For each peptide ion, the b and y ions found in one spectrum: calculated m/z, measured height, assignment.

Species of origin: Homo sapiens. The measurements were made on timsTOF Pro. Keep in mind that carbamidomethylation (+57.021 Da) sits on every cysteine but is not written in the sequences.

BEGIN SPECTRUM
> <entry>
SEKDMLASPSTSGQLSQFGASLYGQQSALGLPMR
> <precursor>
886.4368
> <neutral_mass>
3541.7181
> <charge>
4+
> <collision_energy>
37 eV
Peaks
  403.212  83 = y3
  516.296  59 = y4
  573.318  78 = y5
  591.244  65 = b5
  686.402  52 = y6
  704.328  32 = b6
  710.325  100 = b14++
  717.382  75 = y13++
  757.439  69 = y7
  766.867  32 = b15++
  775.365  19 = b7
  844.471  52 = y8
  862.398  53 = b8
  874.412  29 = b17++
  898.462  22 = y17++
  959.450  54 = b9
  972.530  29 = y9
  1046.482  41 = b10
  1147.530  15 = b11
  1234.562  25 = b12
  1591.826  24 = y15
END SPECTRUM

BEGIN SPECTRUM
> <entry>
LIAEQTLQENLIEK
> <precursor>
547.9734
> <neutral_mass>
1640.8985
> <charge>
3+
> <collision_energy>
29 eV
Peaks
  276.155  22 = y2
  298.213  30 = b3
  389.239  59 = y3
  427.255  100 = b4
  502.324  42 = y4
  555.314  24 = b5
  616.366  26 = y5
  656.361  22 = b6
  708.372  69 = y12++
  745.409  21 = y6
  873.468  36 = y7
  986.552  10 = y8
  1087.599  15 = y9
END SPECTRUM

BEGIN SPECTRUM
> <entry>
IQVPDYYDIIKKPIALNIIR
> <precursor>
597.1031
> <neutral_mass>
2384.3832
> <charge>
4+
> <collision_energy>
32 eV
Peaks
  288.203  64 = y2
  341.218  53 = b3
  401.287  60 = y3
  455.298  95 = y8++
  515.330  88 = y4
  519.345  73 = y9++
  583.393  100 = y10++
  628.414  63 = y5
  674.861  71 = b11++
  699.451  48 = y6
  716.361  47 = b6
  753.990  83 = y13++
  835.522  53 = y14++
  909.588  76 = y8
  917.053  63 = y15++
  994.452  7 = b8
  1023.093  25 = y17++
  1037.683  61 = y9
  1165.778  15 = y10
END SPECTRUM

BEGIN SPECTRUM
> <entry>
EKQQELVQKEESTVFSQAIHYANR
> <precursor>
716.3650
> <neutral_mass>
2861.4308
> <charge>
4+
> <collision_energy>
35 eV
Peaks
  330.664  100 = y5++
  360.199  36 = y3
  386.203  49 = b3
  387.206  53 = y6++
  523.262  57 = y4
  530.270  42 = y9++
  603.804  47 = y10++
  643.305  40 = b5
  660.321  84 = y5
  685.352  36 = b11++
  703.862  46 = y12++
  756.389  55 = b6
  773.405  45 = y6
  811.900  58 = y14++
  828.926  59 = b14++
  844.442  31 = y7
  855.457  50 = b7
  876.421  42 = y15++
  940.469  55 = y16++
  972.501  29 = y8
  983.516  23 = b8
  1045.524  16 = b18++
  1059.533  26 = y9
  1206.601  43 = y10
END SPECTRUM

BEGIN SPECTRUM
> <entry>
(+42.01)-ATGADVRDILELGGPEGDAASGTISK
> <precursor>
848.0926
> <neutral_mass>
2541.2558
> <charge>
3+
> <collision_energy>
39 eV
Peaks
  272.124  25 = b3
  343.161  29 = b4
  347.229  24 = y3
  448.277  21 = y4
  458.188  17 = b5
  471.238  54 = b9++
  505.298  26 = y5
  527.780  23 = b10++
  557.257  11 = b6
  566.778  100 = y12++
  592.301  32 = b11++
  592.330  25 = y6
  595.288  40 = y13++
  623.799  23 = y14++
  648.843  14 = b12++
  663.367  26 = y7
  677.354  28 = b13++
  680.341  43 = y15++
  713.358  21 = b7
  734.404  34 = y8
  744.862  41 = y16++
  801.404  33 = y17++
  828.385  6 = b8
  847.423  21 = b17++
  849.431  18 = y9
  906.453  39 = y10
  915.460  20 = y19++
  941.469  23 = b9
  1019.490  12 = b21++
  1035.495  34 = y11
  1043.045  12 = y21++
  1054.553  18 = b10
  1098.524  21 = b23++
  1132.548  21 = y12
  1136.077  27 = y23++
  1183.595  22 = b11
  1189.570  18 = y13
  1246.591  18 = y14
  1296.679  13 = b12
  1353.701  14 = b13
  1359.675  14 = y15
  1410.722  13 = b14
  1488.718  13 = y16
END SPECTRUM

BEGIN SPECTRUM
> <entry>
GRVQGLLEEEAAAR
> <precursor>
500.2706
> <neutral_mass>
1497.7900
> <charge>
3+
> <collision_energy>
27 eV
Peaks
  246.156  25 = y2
  317.193  24 = y3
  388.230  69 = y4
  441.257  30 = b4
  498.278  24 = b5
  517.273  41 = y5
  556.291  31 = b10++
  611.362  100 = b6
  646.315  42 = y6
  724.446  67 = b7
  775.358  27 = y7
  853.489  32 = b8
  888.442  18 = y8
  982.532  8 = b9
END SPECTRUM

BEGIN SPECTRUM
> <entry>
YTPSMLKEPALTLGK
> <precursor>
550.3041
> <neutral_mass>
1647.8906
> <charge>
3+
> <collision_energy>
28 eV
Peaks
  265.118  51 = b2
  317.218  44 = y3
  350.224  57 = y7++
  362.171  57 = b3
  418.266  51 = y4
  531.350  58 = y5
  535.334  94 = y10++
  600.855  45 = y11++
  602.387  38 = y6
  644.371  49 = y12++
  692.897  78 = y13++
  699.440  100 = y7
  743.421  71 = y14++
  821.423  39 = b7
  828.483  35 = y8
  956.578  33 = y9
  1069.662  56 = y10
END SPECTRUM

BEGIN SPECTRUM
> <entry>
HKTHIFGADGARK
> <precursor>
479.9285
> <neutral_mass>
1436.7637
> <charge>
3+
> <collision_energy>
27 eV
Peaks
  411.217  50 = y8++
  411.224  11 = b7++
  546.299  38 = y5
  617.337  100 = y6
  617.352  18 = b5
  674.358  10 = y7
  764.420  36 = b6
  821.426  39 = y8
  821.442  47 = b7
END SPECTRUM